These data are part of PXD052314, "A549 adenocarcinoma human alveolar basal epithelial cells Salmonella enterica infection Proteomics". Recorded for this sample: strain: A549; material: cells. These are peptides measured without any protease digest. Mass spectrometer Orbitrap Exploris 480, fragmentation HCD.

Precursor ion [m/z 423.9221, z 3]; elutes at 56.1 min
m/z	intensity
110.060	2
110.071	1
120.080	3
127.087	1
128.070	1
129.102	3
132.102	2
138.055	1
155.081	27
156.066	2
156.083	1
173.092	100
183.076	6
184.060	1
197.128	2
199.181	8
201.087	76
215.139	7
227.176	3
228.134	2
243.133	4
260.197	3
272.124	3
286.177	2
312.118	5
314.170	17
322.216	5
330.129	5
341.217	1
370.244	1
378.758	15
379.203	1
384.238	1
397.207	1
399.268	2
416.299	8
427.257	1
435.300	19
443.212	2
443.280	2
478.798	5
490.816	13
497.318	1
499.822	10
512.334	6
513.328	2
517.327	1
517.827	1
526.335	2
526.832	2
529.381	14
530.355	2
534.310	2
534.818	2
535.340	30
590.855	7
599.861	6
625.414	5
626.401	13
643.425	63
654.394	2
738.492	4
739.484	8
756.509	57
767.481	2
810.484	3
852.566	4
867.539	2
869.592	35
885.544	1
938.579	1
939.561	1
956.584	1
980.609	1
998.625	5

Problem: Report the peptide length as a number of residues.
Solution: The peptide has 11 residues.

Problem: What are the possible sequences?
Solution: AEAELLNLRKI
Conf.: almost certain, 99%

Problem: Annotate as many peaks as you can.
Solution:
- 132.10: y1
- 260.20: y2
- 416.30: y3
- 529.38: y4
- 643.43: y5
- 322.22: y5++
- 756.51: y6
- 378.76: y6++
- 869.59: y7
- 435.30: y7++
- 499.82: y8++
- 535.34: y9++
- 599.86: y10++
- 201.09: b2
- 272.12: b3
- 399.27: y3-NH3
- 626.40: y5-NH3
- 739.48: y6-NH3
- 370.24: y6-NH3++
- 852.57: y7-NH3
- 490.82: y8-H2O++
- 526.34: y9-H2O++
- 526.83: y9-NH3++
- 590.86: y10-H2O++
- 183.08: b2-H2O
- 173.09: a2
- 199.18: internal LL-CO
- 215.14: internal EL-CO
- 227.18: internal LL
- 228.13: internal LN
- 243.13: internal EL
- 312.12: internal EAE-H2O
- 314.17: internal AEL
- 330.13: internal EAE
- 341.22: internal LLN
- 384.24: internal NLR
- 427.26: internal AELL
- 443.21: internal EAEL
- 497.32: internal LNLR
- 512.33: internal NLRK

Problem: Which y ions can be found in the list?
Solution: y1, y2, y3, y4, y5, y6, y7, y8, y9 and y10.

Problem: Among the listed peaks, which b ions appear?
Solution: b2 and b3.